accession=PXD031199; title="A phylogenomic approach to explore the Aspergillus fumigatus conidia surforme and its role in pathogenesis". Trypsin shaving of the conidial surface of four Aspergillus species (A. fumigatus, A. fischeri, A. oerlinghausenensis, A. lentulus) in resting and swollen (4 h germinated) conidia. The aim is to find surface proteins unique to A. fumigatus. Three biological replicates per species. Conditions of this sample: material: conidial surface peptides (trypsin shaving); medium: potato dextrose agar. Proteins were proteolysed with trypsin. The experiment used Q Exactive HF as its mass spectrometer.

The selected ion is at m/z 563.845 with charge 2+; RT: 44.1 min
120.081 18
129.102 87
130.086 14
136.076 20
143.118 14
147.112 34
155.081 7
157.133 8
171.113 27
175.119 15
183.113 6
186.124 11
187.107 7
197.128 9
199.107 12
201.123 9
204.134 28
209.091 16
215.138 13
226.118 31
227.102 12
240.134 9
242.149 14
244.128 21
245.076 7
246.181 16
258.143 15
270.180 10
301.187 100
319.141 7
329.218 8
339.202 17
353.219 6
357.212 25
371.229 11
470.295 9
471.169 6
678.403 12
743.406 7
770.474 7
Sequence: DKILSVAVPGK, low or DKLLSVAVPGK, low
Measured neutral mass: 1125.675 Da
Assignments, taking the likeliest candidate:
147.11 → y1
204.13 → y2
301.19 → y3
770.47 → y8
244.13 → b2
357.21 → b3
470.30 → b4
129.10 → y1-H2O
130.09 → y1-NH3
186.12 → y2-H2O
187.11 → y2-NH3
226.12 → b2-H2O
227.10 → b2-NH3
339.20 → b3-H2O
329.22 → a3
143.12 → internal-VA-CO
155.08 → internal-PG
171.11 → internal-VA
183.11 → internal-LS-H2O
197.13 → internal-VP
201.12 → internal-LS
240.13 → internal-SVA-H2O
258.14 → internal-SVA
270.18 → internal-VAV
371.23 → internal-LSVA